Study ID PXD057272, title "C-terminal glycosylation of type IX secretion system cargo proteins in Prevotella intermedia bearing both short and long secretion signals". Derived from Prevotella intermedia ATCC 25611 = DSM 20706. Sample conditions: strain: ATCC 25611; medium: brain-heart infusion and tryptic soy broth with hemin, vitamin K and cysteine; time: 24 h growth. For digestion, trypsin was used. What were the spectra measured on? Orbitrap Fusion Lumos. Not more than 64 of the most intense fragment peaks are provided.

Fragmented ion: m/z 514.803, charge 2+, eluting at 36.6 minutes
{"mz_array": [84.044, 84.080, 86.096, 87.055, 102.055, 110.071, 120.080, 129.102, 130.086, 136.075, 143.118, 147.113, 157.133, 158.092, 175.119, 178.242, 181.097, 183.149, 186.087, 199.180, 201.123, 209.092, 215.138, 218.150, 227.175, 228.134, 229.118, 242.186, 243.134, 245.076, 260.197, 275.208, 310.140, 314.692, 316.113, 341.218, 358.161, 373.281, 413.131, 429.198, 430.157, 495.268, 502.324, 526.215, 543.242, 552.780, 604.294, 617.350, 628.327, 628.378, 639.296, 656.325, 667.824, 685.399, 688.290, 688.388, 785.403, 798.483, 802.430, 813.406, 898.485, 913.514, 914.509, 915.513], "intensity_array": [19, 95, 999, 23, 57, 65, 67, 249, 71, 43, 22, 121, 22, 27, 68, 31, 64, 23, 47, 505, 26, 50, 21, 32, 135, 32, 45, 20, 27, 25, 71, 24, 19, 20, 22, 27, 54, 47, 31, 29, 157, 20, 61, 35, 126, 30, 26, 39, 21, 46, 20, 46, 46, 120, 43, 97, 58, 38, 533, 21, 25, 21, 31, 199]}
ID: ILNADEIIK (99%)
Molecular formula: C46H81N11O15
Bonds covered: 8 of 8
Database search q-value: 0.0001
From protein: UDP-N-acetylmuramoylalanine--D-glutamate ligase (murD, A0A1P8JI15)
Protein positions: 60-68
Protein's organism: Prevotella intermedia
Neutral mass: 1027.591 Da
Stretches of unproven order: none
Interpreted peaks: Imm-E-H2O at 84.044; Imm-K-NH3 at 84.080; Imm-L/I at 86.096; Imm-N at 87.055; Imm-E at 102.055; y1-H2O at 129.102; y1-NH3 at 130.086; y1 at 147.113; NA-CO internal at 158.092; NA internal at 186.087; a2 at 199.180; EI-CO internal at 215.138; b2 at 227.175; LN internal at 228.134; y2-H2O at 242.186; EI internal at 243.134; DE internal at 245.076; y2 at 260.197; ADE internal at 316.113; b3 at 341.218; DEI internal at 358.161; y3 at 373.281; ADEI internal at 429.198; NADE internal at 430.157; y4 at 502.324; y5 at 617.350; a6 at 628.327; b6-NH3 at 639.296; b6 at 656.325; y6 at 688.388; y7-NH3 at 785.403; y7 at 802.430; y8-NH3 at 898.485; y8 at 915.513